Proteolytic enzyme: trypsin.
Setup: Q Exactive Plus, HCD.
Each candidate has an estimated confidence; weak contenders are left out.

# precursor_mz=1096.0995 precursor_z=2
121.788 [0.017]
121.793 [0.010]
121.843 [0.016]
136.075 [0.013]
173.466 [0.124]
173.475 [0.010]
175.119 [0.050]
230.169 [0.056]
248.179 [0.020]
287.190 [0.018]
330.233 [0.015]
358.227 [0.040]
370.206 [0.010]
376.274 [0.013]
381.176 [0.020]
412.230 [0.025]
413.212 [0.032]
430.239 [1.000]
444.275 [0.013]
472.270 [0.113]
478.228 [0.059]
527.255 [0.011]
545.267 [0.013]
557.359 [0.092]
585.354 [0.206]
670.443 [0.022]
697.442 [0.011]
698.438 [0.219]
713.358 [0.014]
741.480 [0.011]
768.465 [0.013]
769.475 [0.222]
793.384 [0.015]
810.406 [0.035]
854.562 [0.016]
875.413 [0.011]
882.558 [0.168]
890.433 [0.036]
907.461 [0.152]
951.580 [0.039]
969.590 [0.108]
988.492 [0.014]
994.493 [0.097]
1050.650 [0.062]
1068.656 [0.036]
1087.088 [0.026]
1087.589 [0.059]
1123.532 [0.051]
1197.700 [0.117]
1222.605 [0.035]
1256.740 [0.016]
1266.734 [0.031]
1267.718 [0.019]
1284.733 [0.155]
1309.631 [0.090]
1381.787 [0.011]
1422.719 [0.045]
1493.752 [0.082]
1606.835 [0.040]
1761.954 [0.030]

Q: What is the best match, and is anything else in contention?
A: [+229.1629]-GANIIALSVESPPPADPSAR
Estimated confidence: very high
Close rivals: none

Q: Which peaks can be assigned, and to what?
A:
- y1+, 175.12
- intact tag, 230.17
- b1+, 287.19
- a2+, 330.23
- b2+, 358.23
- int. PPAD, 381.18
- y4-H2O+, 412.23
- y4-NH3+, 413.21
- y4+, 430.24
- a3+, 444.28
- b3+, 472.27
- int. PPPAD, 478.23
- y5-H2O+, 527.26
- y5+, 545.27
- a4+, 557.36
- b4+, 585.35
- a5+, 670.44
- b5+, 698.44
- y7+, 713.36
- a6+, 741.48
- b6+, 769.48
- y8-NH3+, 793.38
- y8+, 810.41
- a7+, 854.56
- b7+, 882.56
- y9-NH3+, 890.43
- y9+, 907.46
- b8-H2O+, 951.58
- b8+, 969.59
- y10+, 994.49
- b9-H2O+, 1050.65
- b9+, 1068.66
- parent-H2O++, 1087.09
- parent-NH3++, 1087.59
- y11+, 1123.53
- b10+, 1197.70
- y12+, 1222.61
- a11+, 1256.74
- b11+, 1284.73
- y13+, 1309.63
- b12+, 1381.79
- y14+, 1422.72
- y15+, 1493.75
- y16+, 1606.84
- b16+, 1761.95

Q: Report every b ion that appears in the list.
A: b1, b2, b3, b4, b5, b6, b7, b8, b9, b10, b11, b12 and b16.

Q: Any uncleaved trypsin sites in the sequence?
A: No site was missed.

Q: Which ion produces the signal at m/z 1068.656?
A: The peak at m/z 1068.656 is assigned to b9+, which represents the first 9 residues (GANIIALSV), charge 1+.

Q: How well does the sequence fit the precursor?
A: Computed m/z 1096.0996, giving -0.1 ppm error.